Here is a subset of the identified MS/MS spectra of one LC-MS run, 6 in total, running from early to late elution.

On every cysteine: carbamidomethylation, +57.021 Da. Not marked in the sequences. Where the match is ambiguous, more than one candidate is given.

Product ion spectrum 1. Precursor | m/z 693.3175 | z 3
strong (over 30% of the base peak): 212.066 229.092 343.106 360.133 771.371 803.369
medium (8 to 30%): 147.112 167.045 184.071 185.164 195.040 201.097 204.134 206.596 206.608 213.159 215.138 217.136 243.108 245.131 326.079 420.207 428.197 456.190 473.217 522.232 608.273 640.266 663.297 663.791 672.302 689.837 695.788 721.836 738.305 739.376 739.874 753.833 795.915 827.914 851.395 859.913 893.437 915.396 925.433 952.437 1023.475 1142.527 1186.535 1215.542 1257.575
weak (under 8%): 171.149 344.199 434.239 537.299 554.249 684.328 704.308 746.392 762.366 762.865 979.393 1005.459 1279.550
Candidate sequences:
#1 NNMIVVQGDKHQM(+15.99)M(+15.99)SEGK, probability 99%
Assigned peaks: y(1) 147.11; internal IV-28 185.16; a(2) 201.10; y(2) 204.13; b(2)-17 212.07; internal IV 213.16; internal MI-28 217.14; b(2) 229.09; internal MI 245.13; b(3)-17 343.11; internal MIV 344.20; b(3) 360.13; y(4) 420.21; b(4)-17 456.19; b(4) 473.22; y(9)^2 554.25; y(11)-64^2 608.27; y(11)^2 640.27; y(12)-64^2 672.30; y(12)-17^2 695.79; y(12)^2 704.31; y(13)-64^2 721.84; y(13)^2 753.83; y(14)-64^2 771.37; y(14)^2 803.37; y(15)-64^2 827.91; y(15)-17^2 851.40; y(15)^2 859.91; y(16)-64^2 893.44; y(8)-64 915.40; y(16)^2 925.43; y(8) 979.39; y(11)-64 1215.54; y(11) 1279.55

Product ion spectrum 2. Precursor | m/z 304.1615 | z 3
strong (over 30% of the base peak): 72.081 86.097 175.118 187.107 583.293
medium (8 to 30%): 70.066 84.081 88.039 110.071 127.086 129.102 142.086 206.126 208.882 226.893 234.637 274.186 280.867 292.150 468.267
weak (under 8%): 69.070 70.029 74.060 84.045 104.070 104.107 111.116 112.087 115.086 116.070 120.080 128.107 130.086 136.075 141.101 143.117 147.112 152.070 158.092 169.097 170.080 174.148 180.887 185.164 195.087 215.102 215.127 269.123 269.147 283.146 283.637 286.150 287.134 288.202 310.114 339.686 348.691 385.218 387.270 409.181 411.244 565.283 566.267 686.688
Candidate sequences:
#1 DVLDGHVR, probability 99%
Assigned peaks: V immonium 72.08; L/I immonium 86.10; a(1) 88.04; H immonium 110.07; R-17 immonium 112.09; y(1)-17 158.09; y(1) 175.12; a(2) 187.11; internal GH 195.09; y(3)^2 206.13; b(2) 215.10; y(4)^2 234.64; y(2) 274.19; y(5)-18^2 283.15; y(5)-17^2 283.64; y(5)^2 292.15; internal DGH 310.11; y(6)-18^2 339.69; y(6)^2 348.69; internal DGHV 409.18; y(3) 411.24; y(4) 468.27; y(5)-18 565.28; y(5)-17 566.27; y(5) 583.29

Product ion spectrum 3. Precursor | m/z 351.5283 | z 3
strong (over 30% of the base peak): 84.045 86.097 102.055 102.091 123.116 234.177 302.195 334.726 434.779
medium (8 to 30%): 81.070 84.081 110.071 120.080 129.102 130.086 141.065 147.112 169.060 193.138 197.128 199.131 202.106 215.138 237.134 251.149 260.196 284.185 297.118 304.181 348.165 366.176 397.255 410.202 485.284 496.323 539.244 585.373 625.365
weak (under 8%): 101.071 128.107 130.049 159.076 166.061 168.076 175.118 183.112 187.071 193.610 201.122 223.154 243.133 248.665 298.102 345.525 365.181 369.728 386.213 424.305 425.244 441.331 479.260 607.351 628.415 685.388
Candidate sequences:
#1 QGELEVHLK, probability 99%
Assigned peaks: E-18 immonium 84.05; K-17 immonium 84.08; L/I immonium 86.10; a(1) 101.07; E immonium 102.06; H immonium 110.07; y(1)-18 129.10; y(1)-17 130.09; y(1) 147.11; b(2)-18 168.08; b(2)-17 169.06; y(3)^2 199.13; y(4)^2 248.67; y(2) 260.20; b(3)-18 297.12; b(3)-17 298.10; y(5)-18^2 304.18; p-18^3 345.53; internal EVH-18 348.17; internal EVH 366.18; y(6)^2 369.73; y(3) 397.26; b(4)-18 410.20; y(7)-18^2 425.24; internal LEVH 479.26; y(4) 496.32; b(5)-18 539.24; y(5)-18 607.35; y(5) 625.37

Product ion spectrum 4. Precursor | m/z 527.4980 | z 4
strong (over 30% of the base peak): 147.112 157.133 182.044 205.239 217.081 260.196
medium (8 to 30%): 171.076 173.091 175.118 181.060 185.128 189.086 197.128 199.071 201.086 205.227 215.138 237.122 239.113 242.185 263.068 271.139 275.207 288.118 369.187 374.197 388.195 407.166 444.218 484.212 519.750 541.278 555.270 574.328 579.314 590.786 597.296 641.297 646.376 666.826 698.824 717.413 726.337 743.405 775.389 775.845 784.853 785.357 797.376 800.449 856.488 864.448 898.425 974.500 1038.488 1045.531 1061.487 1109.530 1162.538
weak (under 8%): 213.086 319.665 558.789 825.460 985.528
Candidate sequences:
#1 DM(+15.99)QGTHTYTAELDRPDIK, probability 90%
Assigned peaks: y(1) 147.11; b(2)-64 199.07; y(2)-18 242.19; y(2) 260.20; b(2) 263.07; y(10)^2 579.31; y(6) 743.41; y(7) 856.49; y(8) 985.53

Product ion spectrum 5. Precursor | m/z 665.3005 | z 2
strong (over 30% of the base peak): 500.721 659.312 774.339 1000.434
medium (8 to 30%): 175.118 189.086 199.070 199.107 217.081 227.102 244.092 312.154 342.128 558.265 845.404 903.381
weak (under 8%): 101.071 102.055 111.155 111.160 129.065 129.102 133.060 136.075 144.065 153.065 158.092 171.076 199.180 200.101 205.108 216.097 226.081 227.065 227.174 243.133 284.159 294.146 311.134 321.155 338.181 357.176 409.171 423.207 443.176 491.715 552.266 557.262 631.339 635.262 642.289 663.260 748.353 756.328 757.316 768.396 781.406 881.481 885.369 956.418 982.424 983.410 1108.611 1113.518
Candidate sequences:
#1 DTLPEDTGYYR, probability 99%
Assigned peaks: E immonium 102.06; Y immonium 136.08; y(1)-17 158.09; y(1) 175.12; a(2) 189.09; b(2)-18 199.07; internal PE-28 199.11; b(2) 217.08; internal PE 227.10; b(3)-18 312.15; y(2)-17 321.16; y(2) 338.18; internal PED 342.13; internal PEDT 443.18; y(8)-18^2 491.72; y(8)^2 500.72; y(9)^2 557.26; y(4) 558.27; y(5)-17 642.29; y(5) 659.31; internal PEDTGY 663.26; y(6)-18 756.33; y(6)-17 757.32; y(6) 774.34; y(7)-18 885.37; y(7) 903.38; y(8)-18 982.42; y(8)-17 983.41; y(8) 1000.43; y(9) 1113.52
Apparently also in the isolation window: DQLEPPEIDM(+15.99)K (2+, m/z 665.81): b(2) 244.09; y(2) 294.15; b(3) 357.18; y(3) 409.17; y(6) 748.35; y(7) 845.40

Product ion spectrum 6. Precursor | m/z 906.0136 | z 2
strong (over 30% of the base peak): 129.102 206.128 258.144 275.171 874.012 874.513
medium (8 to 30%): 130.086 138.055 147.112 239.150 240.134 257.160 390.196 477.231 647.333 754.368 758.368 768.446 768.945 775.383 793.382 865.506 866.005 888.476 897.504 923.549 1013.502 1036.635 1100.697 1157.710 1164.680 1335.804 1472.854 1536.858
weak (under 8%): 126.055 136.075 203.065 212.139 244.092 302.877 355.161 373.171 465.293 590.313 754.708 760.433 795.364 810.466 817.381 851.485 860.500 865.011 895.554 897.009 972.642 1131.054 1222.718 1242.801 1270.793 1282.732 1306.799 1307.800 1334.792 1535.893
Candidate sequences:
#1 M(+15.99)KPRPIAILQGLSDQK, probability 99%
Assigned peaks: y(1)-18 129.10; y(1)-17 130.09; y(1) 147.11; b(2)-64 212.14; y(2)-18 257.16; y(2)-17 258.14; y(2) 275.17; y(3)-17 373.17; y(3) 390.20; b(4)-64 465.29; y(4) 477.23; y(5) 590.31; y(6) 647.33; y(7)-17 758.37; y(14)^2 768.45; y(14)^2 13C 768.95; y(7) 775.38; b(7) 810.47; p-64^2 874.01; p-64^2 13C 874.51; y(8) 888.48; a(8) 895.55; p-18^2 897.01; p-17^2 897.50; b(8) 923.55; b(9) 1036.64; b(10)-64 1100.70; b(11)-64 1157.71; b(10) 1164.68; b(12)-64 1270.79; y(12) 1282.73; a(12) 1306.80; a(12) 13C 1307.80; b(12) 1334.79; b(12) 13C 1335.80; b(14)-64 1472.85; y(14) 1535.89; b(14) 1536.86

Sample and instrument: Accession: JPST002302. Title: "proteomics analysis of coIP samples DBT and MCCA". In terms of species, the sample is from Mus musculus. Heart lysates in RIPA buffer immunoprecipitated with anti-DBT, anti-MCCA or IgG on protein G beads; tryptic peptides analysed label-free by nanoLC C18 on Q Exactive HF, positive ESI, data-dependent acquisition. Conditions of this sample: genotype: wild type; treatment: anti-MCCA antibody pull-down. For digestion, trypsin was used. Note that fragmentation was by HCD.